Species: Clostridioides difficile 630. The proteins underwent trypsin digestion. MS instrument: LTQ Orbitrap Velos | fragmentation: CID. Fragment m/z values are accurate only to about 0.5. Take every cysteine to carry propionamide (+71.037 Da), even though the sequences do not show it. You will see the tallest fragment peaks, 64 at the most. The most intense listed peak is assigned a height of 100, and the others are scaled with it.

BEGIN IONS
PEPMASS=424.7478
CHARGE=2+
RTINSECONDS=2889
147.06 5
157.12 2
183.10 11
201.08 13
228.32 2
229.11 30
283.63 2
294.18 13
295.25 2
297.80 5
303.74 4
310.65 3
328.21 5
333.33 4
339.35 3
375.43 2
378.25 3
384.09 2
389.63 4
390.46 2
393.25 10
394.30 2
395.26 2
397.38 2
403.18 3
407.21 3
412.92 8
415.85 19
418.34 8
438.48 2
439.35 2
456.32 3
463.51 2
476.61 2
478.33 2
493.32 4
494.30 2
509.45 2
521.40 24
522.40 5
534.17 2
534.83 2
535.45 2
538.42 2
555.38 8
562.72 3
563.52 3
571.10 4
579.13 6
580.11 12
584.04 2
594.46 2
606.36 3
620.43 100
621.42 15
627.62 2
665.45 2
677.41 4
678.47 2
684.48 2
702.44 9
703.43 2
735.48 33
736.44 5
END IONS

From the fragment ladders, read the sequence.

The uncharged mass of the precursor at m/z 424.7478 (2+) is 847.481 Da.

The y series goes from the C-terminus, and its starting value is water plus a proton (19.018):
y1 147.06: +128.04 = K/Q
y2 294.18: +147.12 = F
y3 393.25: +99.07 = V
y4 521.40: +128.15 = K/Q
y5 620.43: +99.03 = V
y6 735.48: +115.05 = D
Delta (MH+ - last y): 113.01 = L/I

b ladder, read from the N-terminal end, beginning with a proton (1.007):
b2 229.11: +228.10 = a gap that fits D + L/I, or E + V, or M + P, or N + N (order open)
b3 328.21: +99.10 = V
b4 456.32: +128.11 = K/Q
b5 555.38: +99.06 = V
b6 702.44: +147.06 = F
What is left from the last b ion to MH+ less water: 128.04 = K/Q

The matched peptide is LDVQVFK, calculated mass 847.480 Da. The mass differences alone cannot distinguish L from I or K from Q.

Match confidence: 99%
Fragment annotation:
147.06: y1
201.08: a2
229.11: b2
294.18: y2
328.21: b3
393.25: y3
394.30: y3 13C
415.85: p-H2O^2
456.32: b4
521.40: y4
522.40: y4 13C
555.38: b5
620.43: y5
621.42: y5 13C
702.44: b6
703.43: b6 13C
735.48: y6
736.44: y6 13C